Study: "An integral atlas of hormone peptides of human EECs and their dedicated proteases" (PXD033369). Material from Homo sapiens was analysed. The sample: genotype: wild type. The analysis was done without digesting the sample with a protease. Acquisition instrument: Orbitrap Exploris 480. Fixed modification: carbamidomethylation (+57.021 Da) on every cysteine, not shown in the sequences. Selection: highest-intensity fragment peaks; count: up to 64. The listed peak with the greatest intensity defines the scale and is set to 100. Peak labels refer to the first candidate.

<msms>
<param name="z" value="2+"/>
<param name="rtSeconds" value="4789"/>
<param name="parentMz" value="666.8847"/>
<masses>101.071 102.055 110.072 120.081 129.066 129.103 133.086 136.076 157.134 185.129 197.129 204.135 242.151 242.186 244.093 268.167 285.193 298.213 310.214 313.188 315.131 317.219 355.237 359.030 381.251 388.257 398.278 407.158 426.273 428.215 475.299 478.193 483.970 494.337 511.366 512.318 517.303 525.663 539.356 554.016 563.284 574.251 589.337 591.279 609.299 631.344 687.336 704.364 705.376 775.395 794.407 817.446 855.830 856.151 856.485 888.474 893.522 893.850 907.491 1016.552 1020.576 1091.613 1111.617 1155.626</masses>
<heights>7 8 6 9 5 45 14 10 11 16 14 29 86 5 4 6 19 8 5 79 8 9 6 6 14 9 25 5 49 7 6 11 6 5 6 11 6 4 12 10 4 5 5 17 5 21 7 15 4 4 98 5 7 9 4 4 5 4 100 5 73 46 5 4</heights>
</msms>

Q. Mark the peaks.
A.
101.07 a2
102.06 imm E
129.07 b2
136.08 imm Y
157.13 int AL-CO
185.13 int AL
204.14 y2
242.15 b3
242.19 int LK
244.09 int NE
285.19 a4
298.21 int LAL
313.19 b4
315.13 int NEA
317.22 y3
388.26 y4
398.28 a5
407.16 int YNE
426.27 b5
428.22 int NEAL
478.19 int YNEA
517.30 y5
539.36 b6
631.34 y6
794.41 y7
907.49 y8
1016.55 b10
1020.58 y9
1091.61 y10
1111.62 b11-H2O

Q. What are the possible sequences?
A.
1. GALALIYNEALKG, near certain

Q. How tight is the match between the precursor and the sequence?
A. Against the calculated m/z of 666.8797, the error is +7.5 ppm.

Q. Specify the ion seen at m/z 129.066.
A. The ion b2 accounts for m/z 129.066: the first 2 residues (GA), charge 1+.

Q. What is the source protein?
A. Protein S100-A6 (S100A6, P06703), residues 78 to 90.

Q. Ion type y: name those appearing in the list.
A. y2, y3, y4, y5, y6, y7, y8, y9 and y10.